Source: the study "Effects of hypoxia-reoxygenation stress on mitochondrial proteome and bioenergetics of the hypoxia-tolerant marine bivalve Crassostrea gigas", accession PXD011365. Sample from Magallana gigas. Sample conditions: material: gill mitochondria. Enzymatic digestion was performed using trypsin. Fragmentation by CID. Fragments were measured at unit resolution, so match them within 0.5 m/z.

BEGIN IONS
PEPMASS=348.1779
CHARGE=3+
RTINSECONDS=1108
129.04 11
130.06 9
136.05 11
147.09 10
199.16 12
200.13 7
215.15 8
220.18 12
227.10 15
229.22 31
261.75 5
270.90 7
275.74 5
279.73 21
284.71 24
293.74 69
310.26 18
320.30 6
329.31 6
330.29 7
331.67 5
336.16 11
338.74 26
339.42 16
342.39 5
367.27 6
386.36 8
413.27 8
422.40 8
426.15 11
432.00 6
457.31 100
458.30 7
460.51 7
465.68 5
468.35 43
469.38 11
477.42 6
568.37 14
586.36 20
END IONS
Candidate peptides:
  AKADAEFYK (secure)
PTMs: none
Theoretical neutral mass: 1041.5131 Da
Matched intensity: 54%
Peak annotations: 457.31 (y3+ or b5+) | 293.74 (y4++ or b6++) | 229.22 (b5++) | 284.71 (b6-H2O++ or y4-H2O++) | 586.36 (y4+ or b6+) | 310.26 (y2+) | 568.37 (b6-H2O+ or y4-H2O+) | 136.05 (imm. Y) | 147.09 (y1+) | 422.40 (y7++) | 386.36 (b4+) | 413.27 (y7-H2O++) | 367.27 (b7++) | 329.31 (y5++)